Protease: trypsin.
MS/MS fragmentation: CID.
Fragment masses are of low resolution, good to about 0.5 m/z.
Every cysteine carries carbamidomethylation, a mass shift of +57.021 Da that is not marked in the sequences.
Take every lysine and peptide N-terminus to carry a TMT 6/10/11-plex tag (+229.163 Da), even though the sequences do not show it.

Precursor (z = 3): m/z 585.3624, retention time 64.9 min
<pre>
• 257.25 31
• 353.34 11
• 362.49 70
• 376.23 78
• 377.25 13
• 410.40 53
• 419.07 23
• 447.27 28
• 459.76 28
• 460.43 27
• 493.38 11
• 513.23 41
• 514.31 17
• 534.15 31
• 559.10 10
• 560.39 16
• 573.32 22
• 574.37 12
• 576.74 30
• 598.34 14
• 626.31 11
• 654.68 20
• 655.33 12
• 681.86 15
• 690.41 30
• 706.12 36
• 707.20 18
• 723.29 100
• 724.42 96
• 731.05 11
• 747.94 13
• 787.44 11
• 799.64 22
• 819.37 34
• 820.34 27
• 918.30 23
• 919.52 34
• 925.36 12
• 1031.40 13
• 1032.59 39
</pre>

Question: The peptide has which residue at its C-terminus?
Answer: K = lysine.

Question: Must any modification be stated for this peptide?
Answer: No reportable modification.

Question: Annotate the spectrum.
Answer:
* 376.23 = y1 +K
* 513.23 = y2 +H
* 257.25 = y2 2+
* 626.31 = y3 +L
* 723.29 = y4 +P
* 598.34 = y8 2+
* 559.10 = b5
* 706.12 = b6 +F
* 819.37 = b7 +L
* 410.40 = b7 2+
* 918.30 = b8 +V
* 459.76 = b8 2+
* 1031.40 = b9 +L
* 377.25 = y1 isotope
* 514.31 = y2 isotope
* 707.20 = b6 isotope

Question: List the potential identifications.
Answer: SGGGAFLVLPLHK (prob. 99%)

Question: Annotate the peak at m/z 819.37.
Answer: The peak at m/z 819.37 is the ion b7, which here means the first 7 residues (SGGGAFL), charge 1+.

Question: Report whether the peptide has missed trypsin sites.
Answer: No missed sites.